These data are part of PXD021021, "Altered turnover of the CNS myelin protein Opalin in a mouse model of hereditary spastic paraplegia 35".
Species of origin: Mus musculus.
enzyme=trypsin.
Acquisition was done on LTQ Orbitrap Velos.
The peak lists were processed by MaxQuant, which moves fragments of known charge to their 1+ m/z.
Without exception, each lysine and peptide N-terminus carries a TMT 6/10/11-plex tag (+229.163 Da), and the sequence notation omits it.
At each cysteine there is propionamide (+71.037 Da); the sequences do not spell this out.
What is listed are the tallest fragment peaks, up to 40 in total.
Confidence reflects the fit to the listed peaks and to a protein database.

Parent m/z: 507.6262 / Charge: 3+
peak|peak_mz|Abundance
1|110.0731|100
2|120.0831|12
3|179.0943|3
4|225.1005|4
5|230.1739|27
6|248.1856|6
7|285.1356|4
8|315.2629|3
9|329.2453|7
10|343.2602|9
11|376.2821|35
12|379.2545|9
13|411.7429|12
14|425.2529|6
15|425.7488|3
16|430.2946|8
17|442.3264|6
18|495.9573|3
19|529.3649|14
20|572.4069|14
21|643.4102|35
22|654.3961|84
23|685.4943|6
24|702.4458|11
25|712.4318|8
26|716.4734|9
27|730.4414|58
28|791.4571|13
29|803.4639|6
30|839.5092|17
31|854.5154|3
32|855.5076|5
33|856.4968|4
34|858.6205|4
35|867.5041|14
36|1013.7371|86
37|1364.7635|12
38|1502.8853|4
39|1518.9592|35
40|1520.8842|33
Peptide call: LSVNSHFMK - 99%
Modified residues: only the fixed ones
Molecular formula: C63[13C]8H115N15[15N]2O17S
Theoretical neutral mass: 1519.8587 Da
Share of listed intensity explained: 67%
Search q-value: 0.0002
Organism: Mus musculus
Order not shown by the fragments: F7-M8
Peak annotations: immonium H (110.0731); y3 (654.3961); b5 (730.4414); y1 (376.2821); b4 (643.4102); parent (1520.8842); tag ion (230.1739); a6 (839.5092); b6 (867.5041); b3 (529.3649); y4 (791.4571); immonium F (120.0831); a5 (702.4458); b1 (343.2602); b5-H2O (712.4318); b2 (430.2946); b6-H2O++ (425.2529); internal SH (225.1005); a1 (315.2629)